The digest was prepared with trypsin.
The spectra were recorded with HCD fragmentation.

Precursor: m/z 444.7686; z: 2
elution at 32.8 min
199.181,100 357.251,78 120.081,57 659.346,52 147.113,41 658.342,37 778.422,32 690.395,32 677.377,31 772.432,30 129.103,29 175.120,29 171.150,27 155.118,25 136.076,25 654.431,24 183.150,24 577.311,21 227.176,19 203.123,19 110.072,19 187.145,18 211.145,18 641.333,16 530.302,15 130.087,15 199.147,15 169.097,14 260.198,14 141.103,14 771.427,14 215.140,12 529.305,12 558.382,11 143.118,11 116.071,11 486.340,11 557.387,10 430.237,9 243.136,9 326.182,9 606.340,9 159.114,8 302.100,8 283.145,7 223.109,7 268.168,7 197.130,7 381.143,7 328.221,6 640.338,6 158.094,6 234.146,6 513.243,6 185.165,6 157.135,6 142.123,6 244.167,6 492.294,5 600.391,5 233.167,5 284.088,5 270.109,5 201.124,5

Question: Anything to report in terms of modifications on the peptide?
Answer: Nope.

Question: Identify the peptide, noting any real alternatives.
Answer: VVIFSPAR, 0.95

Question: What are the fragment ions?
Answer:
mz,ion
120.081,imm. F
690.395,y6
772.432,y7-NH3
175.120,y1
171.150,a2
577.311,y5
199.147,b2
326.182,y3-NH3
158.094,y1-NH3

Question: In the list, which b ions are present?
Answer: b2.

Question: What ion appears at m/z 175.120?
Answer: Peak at m/z 175.120, assigned y1: the last residue (R), charge 1+.